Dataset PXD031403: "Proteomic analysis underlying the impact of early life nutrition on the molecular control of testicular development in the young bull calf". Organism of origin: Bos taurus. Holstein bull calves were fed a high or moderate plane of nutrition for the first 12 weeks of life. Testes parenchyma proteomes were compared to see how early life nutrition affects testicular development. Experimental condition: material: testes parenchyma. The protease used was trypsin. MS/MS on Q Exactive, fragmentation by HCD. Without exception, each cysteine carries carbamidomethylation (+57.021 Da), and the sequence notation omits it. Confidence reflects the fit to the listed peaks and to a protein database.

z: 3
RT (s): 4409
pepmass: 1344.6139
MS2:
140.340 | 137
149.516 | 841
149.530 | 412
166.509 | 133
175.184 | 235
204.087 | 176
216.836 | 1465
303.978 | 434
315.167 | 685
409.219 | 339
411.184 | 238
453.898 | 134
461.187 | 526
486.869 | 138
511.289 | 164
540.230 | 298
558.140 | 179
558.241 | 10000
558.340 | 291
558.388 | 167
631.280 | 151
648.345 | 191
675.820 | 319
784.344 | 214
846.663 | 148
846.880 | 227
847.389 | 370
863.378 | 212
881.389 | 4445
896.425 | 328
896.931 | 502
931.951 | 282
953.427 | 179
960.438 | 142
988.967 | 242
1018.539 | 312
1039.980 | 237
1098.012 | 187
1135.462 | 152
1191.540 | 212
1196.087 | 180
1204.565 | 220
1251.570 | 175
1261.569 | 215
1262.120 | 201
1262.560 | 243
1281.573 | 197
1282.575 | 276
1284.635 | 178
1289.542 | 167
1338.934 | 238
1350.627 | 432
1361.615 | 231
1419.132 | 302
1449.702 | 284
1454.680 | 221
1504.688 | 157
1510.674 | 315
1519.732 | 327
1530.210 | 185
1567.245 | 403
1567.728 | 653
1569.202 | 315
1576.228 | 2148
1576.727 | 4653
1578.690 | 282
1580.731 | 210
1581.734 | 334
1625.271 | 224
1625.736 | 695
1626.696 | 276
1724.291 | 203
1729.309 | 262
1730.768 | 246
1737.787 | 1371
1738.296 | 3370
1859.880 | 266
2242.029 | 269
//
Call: KADPVHECQWVVENVANTDTLDTQREDPPEPPSEE
Estimated confidence: 0.90
PTMs: only the fixed ones; Formula: C170H259N47O65S; Monoisotopic mass: 4030.8127 Da; Precursor error: +1.8 ppm; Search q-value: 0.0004; Protein: Niban apoptosis regulator 1 (NIBAN1, F1N2F1); Organism: Bos taurus; Precursor neutral mass: 4030.820 Da; Order not fixed by the main ion series: K1-D3, P4-V5, E7-W10, E13-N14, T18-D22, T23-Q24, R25-D27, P29-E30, P32-E35
Fragment annotation: 558.241: y5+; 1576.727: b27++ isotope; 881.389: y8+; 1738.296: b30++ isotope; 1576.228: b27++; 1737.787: b30++; 315.167: b3+; 1567.728: b27-NH3++; 461.187: y4+; 896.931: b15++ isotope; 1350.627: b11+; 1567.245: b27-H2O++; 847.389: b14++ isotope; 896.425: b15++; 675.820: b11++; 1510.674: y13+; 540.230: y5-H2O+; 1449.702: b12+; 931.951: b16++; 1282.575: y11+ isotope; 1729.309: b30-NH3++; 988.967: b17++; 1338.934: parent-NH3+++; 846.880: b14++; 1261.569: b22++; 784.344: y7+; 863.378: y8-H2O+; 1281.573: y11+; 648.345: b6+; 1251.570: b10+; 511.289: b5+